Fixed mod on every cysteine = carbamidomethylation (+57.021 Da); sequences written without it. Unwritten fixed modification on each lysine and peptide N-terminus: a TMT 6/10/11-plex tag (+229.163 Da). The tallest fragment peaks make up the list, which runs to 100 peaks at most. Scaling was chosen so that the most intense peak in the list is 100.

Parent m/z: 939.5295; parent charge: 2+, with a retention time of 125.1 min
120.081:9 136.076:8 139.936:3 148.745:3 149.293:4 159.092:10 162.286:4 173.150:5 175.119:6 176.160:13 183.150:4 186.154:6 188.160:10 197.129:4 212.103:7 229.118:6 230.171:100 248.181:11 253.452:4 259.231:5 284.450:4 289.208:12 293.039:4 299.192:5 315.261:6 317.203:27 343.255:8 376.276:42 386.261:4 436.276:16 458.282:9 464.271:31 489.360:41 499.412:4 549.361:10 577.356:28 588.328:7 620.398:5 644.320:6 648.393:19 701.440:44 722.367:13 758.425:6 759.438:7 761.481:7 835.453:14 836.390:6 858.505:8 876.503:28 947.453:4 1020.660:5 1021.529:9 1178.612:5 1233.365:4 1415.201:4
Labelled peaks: 120.081: F immonium, 159.092: W immonium, 229.118: internal LD, 230.171: cleaved tag, 289.208: a1, 317.203: b1, 376.276: y1, 436.276: a2, 464.271: b2, 489.360: y2, 549.361: a3, 577.356: b3, 620.398: a4, 648.393: b4, 701.440: y4, 761.481: b5, 876.503: b6
Assignment: SFLALDWDPDLK
Probability: 0.99
Formula: C83[13C]8H138N16[15N]2O24
Monoisotopic mass: 1877.0340 Da
Mass error: +5.5 ppm
Share of listed intensity explained: 64%
Bond coverage: 9 of 11
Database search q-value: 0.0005
From protein: Ubiquitin carboxyl-terminal hydrolase 15 (Usp15, Q8R5H1)
Residues: 747-758
Order taken from the database: W7-D8, P9-D10

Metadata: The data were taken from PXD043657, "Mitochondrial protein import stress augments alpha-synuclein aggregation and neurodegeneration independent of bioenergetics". Material from Mus musculus was analysed. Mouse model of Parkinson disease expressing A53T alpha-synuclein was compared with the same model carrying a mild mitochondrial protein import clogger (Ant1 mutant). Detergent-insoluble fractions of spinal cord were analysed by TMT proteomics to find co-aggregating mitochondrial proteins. Proteolysis: trypsin. What were the spectra measured on? Orbitrap Fusion Lumos.